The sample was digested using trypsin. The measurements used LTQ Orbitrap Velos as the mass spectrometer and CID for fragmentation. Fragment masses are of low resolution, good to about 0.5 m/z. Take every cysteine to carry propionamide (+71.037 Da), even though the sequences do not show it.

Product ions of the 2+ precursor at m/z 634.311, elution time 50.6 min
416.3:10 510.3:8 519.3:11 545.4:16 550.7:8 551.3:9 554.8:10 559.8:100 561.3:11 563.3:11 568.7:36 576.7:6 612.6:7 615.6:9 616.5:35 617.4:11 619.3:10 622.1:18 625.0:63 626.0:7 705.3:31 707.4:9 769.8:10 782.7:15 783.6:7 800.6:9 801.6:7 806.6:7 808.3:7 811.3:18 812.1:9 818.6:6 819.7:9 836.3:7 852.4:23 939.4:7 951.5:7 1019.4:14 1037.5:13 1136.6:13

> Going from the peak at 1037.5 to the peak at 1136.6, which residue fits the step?
The spacing of 99.1 matches valine (V), whose residue mass is 99.1.

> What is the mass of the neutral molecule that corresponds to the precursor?
Subtract 1.00728 from the m/z and multiply the result by 2: 1266.607 Da.

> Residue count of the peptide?
Peptide length = 12 residues.

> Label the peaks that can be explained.
* 561.3 = y5
* 705.3 = y7 +GS
* 852.4 = y8 +F
* 939.4 = y9 +S
* 416.3 = b4
* 563.3 = b5 +F
* 707.4 = b7 +GS
* 836.3 = b8 +E
* 1037.5 = b10 +NS
* 1136.6 = b11 +V
* 545.4 = b5-H2O
* 1019.4 = b10-H2O
* 625.0 = precursor-H2O++

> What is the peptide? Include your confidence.
TINSFGSENSVL
Reliability: very strong, 99%
Competing matches: none

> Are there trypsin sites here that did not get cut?
No.